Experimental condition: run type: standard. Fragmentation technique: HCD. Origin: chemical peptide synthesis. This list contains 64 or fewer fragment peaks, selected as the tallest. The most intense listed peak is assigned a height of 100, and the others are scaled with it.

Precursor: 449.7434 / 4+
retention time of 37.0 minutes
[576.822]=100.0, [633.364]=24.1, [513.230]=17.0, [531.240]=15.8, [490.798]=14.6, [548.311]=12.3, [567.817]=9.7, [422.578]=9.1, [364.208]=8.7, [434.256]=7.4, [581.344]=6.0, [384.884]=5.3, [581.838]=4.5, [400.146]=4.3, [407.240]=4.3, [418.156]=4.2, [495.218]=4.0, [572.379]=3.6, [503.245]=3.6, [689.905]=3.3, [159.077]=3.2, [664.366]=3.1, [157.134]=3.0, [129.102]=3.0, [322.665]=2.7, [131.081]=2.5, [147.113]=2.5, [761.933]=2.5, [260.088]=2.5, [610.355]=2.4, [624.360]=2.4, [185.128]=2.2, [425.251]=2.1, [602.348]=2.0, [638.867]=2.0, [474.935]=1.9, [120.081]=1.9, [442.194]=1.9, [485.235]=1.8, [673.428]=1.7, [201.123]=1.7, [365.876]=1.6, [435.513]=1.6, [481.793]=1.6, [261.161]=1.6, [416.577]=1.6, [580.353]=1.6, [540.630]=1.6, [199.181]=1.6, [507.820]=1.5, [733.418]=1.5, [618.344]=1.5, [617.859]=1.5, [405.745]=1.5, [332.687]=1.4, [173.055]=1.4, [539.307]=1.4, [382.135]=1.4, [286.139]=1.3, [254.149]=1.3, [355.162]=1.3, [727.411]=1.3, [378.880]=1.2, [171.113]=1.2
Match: ASDGSLLGDLGHTPLSKK
Conf.: almost certain, 99%
Matched intensity: 78%; Cleavages seen: 13 of 17; Observed mass: 1794.944 Da
Peak annotations: 147.113 y1 +K | 572.379 y5 | 673.428 y6 +T | 405.745 y7 2+ +H | 434.256 y8 2+ +G | 490.798 y9 2+ +L | 548.311 y10 2+ +D | 365.876 y10 3+ | 576.822 y11 2+ +G | 384.884 y11 3+ | 633.364 y12 2+ +L | 422.578 y12 3+ | 689.905 y13 2+ +L | 733.418 y14 2+ +S | 761.933 y15 2+ +G | 159.077 b2 +AS | 418.156 b5 +DGS | 531.240 b6 +L | 129.102 y1-H2O | 425.251 y8-H2O 2+ | 481.793 y9-H2O 2+ | 539.307 y10-H2O 2+ | 567.817 y11-H2O 2+ | 624.360 y12-H2O 2+ | 400.146 b5-H2O | 513.230 b6-H2O | 131.081 a2 | 503.245 a6 | 171.113 internal LG | 173.055 internal DG | 201.123 internal SL | 260.088 internal SDG | 286.139 internal LGD